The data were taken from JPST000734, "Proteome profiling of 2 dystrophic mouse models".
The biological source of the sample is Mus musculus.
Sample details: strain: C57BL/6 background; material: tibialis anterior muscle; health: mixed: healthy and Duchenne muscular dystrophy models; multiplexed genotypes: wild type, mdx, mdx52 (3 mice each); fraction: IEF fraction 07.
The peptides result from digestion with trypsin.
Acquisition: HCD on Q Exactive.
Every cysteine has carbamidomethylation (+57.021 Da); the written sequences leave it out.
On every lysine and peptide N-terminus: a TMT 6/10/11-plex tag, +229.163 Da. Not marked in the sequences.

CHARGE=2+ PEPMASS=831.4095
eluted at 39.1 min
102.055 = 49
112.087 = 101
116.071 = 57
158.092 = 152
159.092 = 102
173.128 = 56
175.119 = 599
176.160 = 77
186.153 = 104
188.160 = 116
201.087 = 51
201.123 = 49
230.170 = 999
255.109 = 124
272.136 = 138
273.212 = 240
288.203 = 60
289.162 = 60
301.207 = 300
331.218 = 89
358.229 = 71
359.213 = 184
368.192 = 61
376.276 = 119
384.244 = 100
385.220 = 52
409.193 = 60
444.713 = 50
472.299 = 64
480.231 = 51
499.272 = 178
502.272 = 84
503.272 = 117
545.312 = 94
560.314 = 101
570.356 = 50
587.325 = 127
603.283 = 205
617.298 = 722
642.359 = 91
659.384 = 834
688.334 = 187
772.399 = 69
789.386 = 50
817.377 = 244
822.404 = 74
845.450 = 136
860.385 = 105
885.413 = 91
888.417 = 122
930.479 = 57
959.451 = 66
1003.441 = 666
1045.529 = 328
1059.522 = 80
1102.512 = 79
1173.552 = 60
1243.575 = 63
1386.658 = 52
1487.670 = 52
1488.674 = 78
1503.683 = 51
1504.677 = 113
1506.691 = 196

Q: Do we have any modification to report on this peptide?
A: Modifications to report: none.

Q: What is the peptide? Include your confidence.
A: EEDEGAVAEAAWR 90%

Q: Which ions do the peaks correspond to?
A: 102.06 (immonium E); 112.09 (immonium R-NH3); 158.09 (y1-NH3); 159.09 (immonium W); 175.12 (y1); 230.17 (whole tag); 331.22 (a1); 359.21 (b1); 503.27 (y4); 603.28 (b3); 822.40 (precursor-H2O++); 860.39 (b6); 930.48 (y9); 959.45 (b7); 1059.52 (y10)

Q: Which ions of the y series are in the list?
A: y1, y4, y9 and y10.

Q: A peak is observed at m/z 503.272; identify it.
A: m/z: 503.272 | Ion: y4 | Description: the last 4 residues (AAWR), charge 1+